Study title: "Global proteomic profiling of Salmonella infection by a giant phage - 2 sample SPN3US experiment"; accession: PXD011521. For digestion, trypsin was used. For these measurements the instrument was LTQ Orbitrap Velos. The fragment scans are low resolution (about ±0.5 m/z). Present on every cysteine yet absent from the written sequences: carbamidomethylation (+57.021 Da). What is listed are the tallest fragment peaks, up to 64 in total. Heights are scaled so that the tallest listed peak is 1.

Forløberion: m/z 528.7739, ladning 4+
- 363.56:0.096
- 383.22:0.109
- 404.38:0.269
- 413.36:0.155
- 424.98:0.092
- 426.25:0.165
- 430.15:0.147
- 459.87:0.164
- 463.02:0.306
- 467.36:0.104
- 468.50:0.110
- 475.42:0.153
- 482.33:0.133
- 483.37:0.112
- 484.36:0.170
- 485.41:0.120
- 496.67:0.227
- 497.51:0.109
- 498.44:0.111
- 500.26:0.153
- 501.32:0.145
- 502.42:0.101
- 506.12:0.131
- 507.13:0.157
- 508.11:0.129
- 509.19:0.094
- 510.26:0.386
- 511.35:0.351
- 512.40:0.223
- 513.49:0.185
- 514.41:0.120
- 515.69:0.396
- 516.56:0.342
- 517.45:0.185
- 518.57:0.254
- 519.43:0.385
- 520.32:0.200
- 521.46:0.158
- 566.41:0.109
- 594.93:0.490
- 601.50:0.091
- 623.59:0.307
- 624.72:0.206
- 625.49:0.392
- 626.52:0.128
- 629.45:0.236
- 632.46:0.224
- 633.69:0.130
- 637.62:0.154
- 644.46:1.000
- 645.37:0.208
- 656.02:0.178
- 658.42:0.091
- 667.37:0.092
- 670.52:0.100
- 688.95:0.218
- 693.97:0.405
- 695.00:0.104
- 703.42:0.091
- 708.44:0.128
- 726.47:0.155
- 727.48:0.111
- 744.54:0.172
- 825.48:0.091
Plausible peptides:
  ILIGEVTVVDESEPFAHEK (confidence 90%)
Modified residues: none; Cleavages seen: 5 of 18; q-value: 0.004; Residues whose order the peaks leave open: I1-V6, D10-F15, A16-K19
Peak assignments: 484.36 is y4, 594.93 is y10(2+), 644.46 is y11(2+), 693.97 is y12(2+), 744.54 is y13(2+), 625.49 is b6, 726.47 is b7, 825.48 is b8, 463.02 is b9(2+) or y12(3+), 626.52 is b6 isotope